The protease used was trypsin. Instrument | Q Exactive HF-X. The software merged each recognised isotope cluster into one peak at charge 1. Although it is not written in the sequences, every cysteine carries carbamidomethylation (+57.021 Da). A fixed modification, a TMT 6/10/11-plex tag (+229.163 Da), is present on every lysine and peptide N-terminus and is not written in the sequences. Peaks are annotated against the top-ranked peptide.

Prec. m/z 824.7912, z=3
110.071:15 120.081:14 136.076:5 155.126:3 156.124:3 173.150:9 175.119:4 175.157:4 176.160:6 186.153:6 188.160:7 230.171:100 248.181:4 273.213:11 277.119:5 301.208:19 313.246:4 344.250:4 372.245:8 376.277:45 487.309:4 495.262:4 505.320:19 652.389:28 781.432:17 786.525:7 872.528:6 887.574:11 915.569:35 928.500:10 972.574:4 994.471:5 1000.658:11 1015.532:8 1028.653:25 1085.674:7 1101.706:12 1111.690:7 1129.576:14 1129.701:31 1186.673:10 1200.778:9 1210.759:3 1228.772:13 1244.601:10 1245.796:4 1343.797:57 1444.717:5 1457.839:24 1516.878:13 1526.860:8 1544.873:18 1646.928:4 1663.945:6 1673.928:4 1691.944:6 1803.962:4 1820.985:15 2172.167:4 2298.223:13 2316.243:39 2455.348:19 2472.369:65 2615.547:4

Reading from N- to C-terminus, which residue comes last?
Lysine, i.e. K.

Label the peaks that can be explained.
imm. F = 120.081, intact tag = 230.171, a1 = 273.213, int. FE = 277.119, b1 = 301.208, a2 = 344.250, b2 = 372.245, y1 = 376.277, y2-H2O = 487.309, y2 = 505.320, y3 = 652.389, y4 = 781.432, b4 = 786.525, a5 = 887.574, b5 = 915.569, y5 = 928.500, a6 = 1000.658, y6 = 1015.532, b6 = 1028.653, a7 = 1101.706, b7-H2O = 1111.690, y7 = 1129.576, b7 = 1129.701, a8 = 1200.778, b8-H2O = 1210.759, b8 = 1228.772, y8 = 1244.601, b9 = 1343.797, y10 = 1444.717, b10 = 1457.839, a11 = 1516.878, b11-H2O = 1526.860, b11 = 1544.873, a12 = 1663.945, b12-H2O = 1673.928, b12 = 1691.944, b13-NH3 = 1803.962, b13 = 1820.985, y15 = 2172.167, parent = 2472.369

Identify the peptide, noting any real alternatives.
AAGKELTVDNSFEFEK
Probability correct: 99%